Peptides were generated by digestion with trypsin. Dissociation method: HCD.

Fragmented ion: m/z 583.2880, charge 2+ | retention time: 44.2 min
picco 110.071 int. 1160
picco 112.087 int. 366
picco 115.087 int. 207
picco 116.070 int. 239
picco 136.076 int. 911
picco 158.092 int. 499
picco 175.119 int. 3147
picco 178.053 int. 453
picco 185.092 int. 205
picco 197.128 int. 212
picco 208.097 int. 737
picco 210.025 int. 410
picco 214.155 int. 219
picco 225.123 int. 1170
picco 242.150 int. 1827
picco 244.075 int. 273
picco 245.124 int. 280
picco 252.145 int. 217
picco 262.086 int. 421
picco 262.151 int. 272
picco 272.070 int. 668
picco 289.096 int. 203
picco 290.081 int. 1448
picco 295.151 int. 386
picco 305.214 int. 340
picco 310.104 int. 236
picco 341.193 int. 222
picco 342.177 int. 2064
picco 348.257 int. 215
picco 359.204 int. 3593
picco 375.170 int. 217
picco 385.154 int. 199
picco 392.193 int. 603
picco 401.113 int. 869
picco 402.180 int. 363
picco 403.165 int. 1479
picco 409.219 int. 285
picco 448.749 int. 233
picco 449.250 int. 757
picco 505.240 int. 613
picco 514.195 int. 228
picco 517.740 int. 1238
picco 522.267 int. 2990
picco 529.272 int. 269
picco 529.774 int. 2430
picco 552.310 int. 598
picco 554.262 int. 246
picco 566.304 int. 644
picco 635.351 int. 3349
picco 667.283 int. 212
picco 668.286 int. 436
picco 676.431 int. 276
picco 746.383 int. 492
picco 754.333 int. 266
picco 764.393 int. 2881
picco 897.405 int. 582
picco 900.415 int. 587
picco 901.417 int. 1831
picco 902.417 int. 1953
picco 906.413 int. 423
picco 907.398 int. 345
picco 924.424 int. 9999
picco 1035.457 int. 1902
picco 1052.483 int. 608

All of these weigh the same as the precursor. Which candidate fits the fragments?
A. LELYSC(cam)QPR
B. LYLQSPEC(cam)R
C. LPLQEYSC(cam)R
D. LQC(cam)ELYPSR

Choice D (LQC(cam)ELYPSR).

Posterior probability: 99%
Ion assignments: y7 924.424 | y3 359.204 | y5 635.351 | y1 175.119 | y4 522.267 | y6 764.393 | y3-NH3 342.177 | y8-NH3 1035.457 | b2 242.150 | int(C(cam)EL) 403.165 | int(C(cam)E) 290.081 | y8-H2O++ 517.740 | b2-NH3 225.123 | Y immonium 136.076 | int(C(cam)E-H2O) 272.070 | y4-NH3 505.240 | y8 1052.483 | y1-NH3 158.092 | y6-H2O 746.383 | y7-H2O 906.413 | int(C(cam)E-CO) 262.086 | R-NH3 immonium 112.087 | b3 402.180 | y7-NH3 907.398 | y2-NH3 245.124 | y2 262.151 | b4-NH3 514.195 | y3-H2O 341.193 | a2 214.155 | int(PS) 185.092 | int(QC(cam)) 289.096 | b3-NH3 385.154